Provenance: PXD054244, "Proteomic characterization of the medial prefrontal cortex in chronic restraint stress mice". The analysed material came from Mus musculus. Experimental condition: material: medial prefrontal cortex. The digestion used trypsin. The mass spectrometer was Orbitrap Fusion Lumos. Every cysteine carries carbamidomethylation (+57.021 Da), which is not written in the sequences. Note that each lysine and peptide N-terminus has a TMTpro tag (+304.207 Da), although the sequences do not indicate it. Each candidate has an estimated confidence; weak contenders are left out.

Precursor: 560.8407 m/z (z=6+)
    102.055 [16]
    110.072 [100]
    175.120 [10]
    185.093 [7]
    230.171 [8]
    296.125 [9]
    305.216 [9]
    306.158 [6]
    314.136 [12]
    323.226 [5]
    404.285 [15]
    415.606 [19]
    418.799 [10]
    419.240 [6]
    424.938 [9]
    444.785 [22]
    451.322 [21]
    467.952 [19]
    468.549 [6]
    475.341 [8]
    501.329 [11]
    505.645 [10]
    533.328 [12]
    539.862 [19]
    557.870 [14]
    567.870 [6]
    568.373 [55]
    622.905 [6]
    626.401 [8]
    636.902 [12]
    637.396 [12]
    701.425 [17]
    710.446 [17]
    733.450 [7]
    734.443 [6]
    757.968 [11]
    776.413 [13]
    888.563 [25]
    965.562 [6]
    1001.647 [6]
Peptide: VKLEGHELPSELPAHLLPPSKR
How sure: very strong
Modified residues: only the fixed ones; Precursor error: +2.8 ppm; Intensity explained: 78%; Cleavages seen: 14 of 21; Species: Mus musculus; Order not fixed by the main ion series: P9-L12, P13-A14, P18-K21
Marked peaks: y_1 (175.120), y_5 (888.563), y_5++ (444.785), y_6 (1001.647), y_6++ (501.329), y_7++ (557.870), y_8++ (626.401), y_10++ (710.446), b_1 (404.285), b_2++ (418.799), b_3++ (475.341), b_4++ (539.862), b_5++ (568.373), b_6++ (636.902), b_6+++ (424.938), b_7++ (701.425), b_7+++ (467.952), b_8++ (757.968), b_8+++ (505.645), internal PS (185.093), internal PSE-H2O (296.125), internal PAH (306.158), internal PSE (314.136), internal LPAH (419.240), imm E (102.055), imm H (110.072), whole tag (305.216)